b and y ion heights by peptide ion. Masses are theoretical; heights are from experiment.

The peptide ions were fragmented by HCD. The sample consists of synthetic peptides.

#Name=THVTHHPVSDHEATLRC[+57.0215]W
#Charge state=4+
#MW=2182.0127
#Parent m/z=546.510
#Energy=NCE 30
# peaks
205.10 <0.049> y1
239.11 <0.700> b2
288.65 <0.017> b5^2
338.18 <0.272> b3
357.18 <0.496> b6^2
365.13 <0.058> y2
368.18 <0.035> y5^2
403.70 <0.016> y6^2
416.87 <0.343> b11^3
439.23 <0.067> b4
455.24 <0.021> b8^2
459.88 <0.518> b12^3
468.22 <0.028> y7^2
483.56 <0.262> b13^3
490.90 <0.378> y12^3
517.24 <0.108> b14^3
536.58 <0.248> y13^3
536.75 <0.132> y8^2
556.27 <0.332> b10^2
576.29 <0.376> b5
582.27 <0.090> y14^3
594.27 <0.023> y9^2
606.97 <0.024> b16^3
615.95 <0.148> y15^3
624.80 <0.213> b11^2
634.31 <0.207> y4
637.78 <0.187> y10^2
648.98 <0.512> y16^3
660.31 <0.026> b17^3
687.32 <0.099> y11^2
689.32 <0.031> b12^2
694.66 <0.043> y17^3
713.35 <0.166> b6
724.84 <0.017> b13^2
735.36 <0.420> y5
735.84 <1.000> y12^2
775.36 <0.013> b14^2
804.37 <0.072> y13^2
806.40 <0.490> y6
872.90 <0.014> y14^2
923.43 <0.011> y15^2
935.44 <0.148> y7
1072.50 <0.022> y8
1111.53 <0.030> b10
1274.56 <0.021> y10

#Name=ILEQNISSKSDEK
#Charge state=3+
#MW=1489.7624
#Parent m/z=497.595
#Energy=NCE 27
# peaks
147.11 <0.047> y1
227.18 <0.168> b2
276.16 <0.127> y2
356.22 <0.009> b3
390.69 <0.027> y7^2
478.21 <0.035> y4
504.25 <0.048> y9^2
568.28 <0.131> y10^2
598.32 <0.270> b5
608.31 <0.028> b11^2
632.80 <1.000> y11^2
689.35 <0.712> y12^2
693.34 <0.037> y6
780.37 <0.176> y7
893.46 <0.035> y8
1007.50 <0.074> y9
1135.56 <0.013> y10

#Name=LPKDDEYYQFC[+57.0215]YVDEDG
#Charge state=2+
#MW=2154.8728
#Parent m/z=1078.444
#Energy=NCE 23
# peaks
435.14 <0.397> y4
534.20 <0.288> y5
697.27 <0.343> y6
698.34 <0.204> b6
811.85 <0.250> b12^2
857.30 <0.479> y7
861.38 <0.835> b13^2
861.40 <0.835> b7
918.89 <0.606> b14^2
983.41 <0.402> b15^2
1004.37 <0.419> y8
1021.90 <0.266> y16^2
1024.46 <1.000> b8
1040.93 <0.997> b16^2
1132.43 <0.178> y9
1152.52 <0.891> b9
1295.49 <0.177> y10
1299.59 <0.787> b10
1459.62 <0.478> b11
1622.68 <0.377> b12
1721.75 <0.367> b13

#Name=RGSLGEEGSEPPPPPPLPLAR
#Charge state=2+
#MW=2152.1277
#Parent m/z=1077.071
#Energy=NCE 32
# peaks
175.12 <0.211> y1
214.13 <0.029> b2
301.16 <0.028> b3
456.29 <0.053> y4
550.25 <0.085> b11^2
598.78 <0.042> b12^2
600.31 <0.116> b6
647.31 <0.037> b13^2
695.83 <0.042> b14^2
729.35 <0.153> b7
763.48 <0.044> y7
860.54 <0.057> y8
873.41 <0.035> b9
957.59 <0.092> y9
1002.45 <0.953> b10
1054.64 <0.050> y10
1099.50 <0.070> b11
1151.69 <1.000> y11
1196.55 <0.047> b12
1293.61 <0.076> b13
1367.77 <0.030> y13
1390.66 <0.035> b14
1424.79 <0.110> y14
1553.83 <0.034> y15
1697.85 <0.074> b17
1979.02 <0.065> b20

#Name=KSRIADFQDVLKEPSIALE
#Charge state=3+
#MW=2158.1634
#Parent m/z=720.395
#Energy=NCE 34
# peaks
148.06 <1.000> y1
261.14 <0.863> y2
332.18 <0.043> y3
336.20 <0.064> b6^2
372.24 <0.062> b3
409.73 <0.083> b7^2
445.27 <0.014> y4
473.76 <0.126> b8^2
485.32 <0.022> b4
531.27 <0.561> b9^2
556.36 <0.068> b5
580.81 <0.297> b10^2
629.35 <0.072> y6
637.35 <0.162> b11^2
671.38 <0.387> b6
701.40 <0.114> b12^2
765.92 <0.303> b13^2
814.44 <0.038> b14^2
818.45 <0.083> b7
857.96 <0.181> b15^2
886.49 <0.060> y8
894.47 <0.021> y16^2
914.50 <0.168> b16^2
946.51 <0.079> b8
950.02 <0.288> b17^2
999.57 <0.051> y9
1061.54 <0.323> b9
1160.61 <0.162> b10
1273.69 <0.188> b11
1401.78 <0.021> b12

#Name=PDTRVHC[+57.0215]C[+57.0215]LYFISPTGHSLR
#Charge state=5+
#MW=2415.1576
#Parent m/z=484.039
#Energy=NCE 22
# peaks
175.12 <0.014> y1
256.48 <0.035> y7^3
285.16 <0.014> b5^2
285.16 <0.014> y5^2
285.49 <0.025> y8^3
288.20 <0.009> y2
323.18 <0.024> y9^3
335.69 <0.044> y6^2
342.81 <0.042> b8^3
372.20 <0.030> y10^3
375.24 <0.018> y3
380.51 <0.052> b9^3
384.21 <0.494> y7^2
426.56 <0.009> y11^3
427.73 <0.622> y8^2
434.86 <0.022> b10^3
470.24 <0.007> b4
484.27 <1.000> y9^2
512.29 <0.018> y4
513.72 <0.178> b8^2
550.59 <0.031> b13^3
557.80 <0.247> y10^2
569.30 <0.058> b5
569.32 <0.058> y5
570.26 <0.393> b9^2
639.34 <0.065> y11^2
651.79 <0.385> b10^2
670.36 <0.050> y6
706.36 <0.014> b6
725.32 <0.287> b11^2
767.42 <0.085> y7
781.87 <0.033> b12^2
854.45 <0.060> y8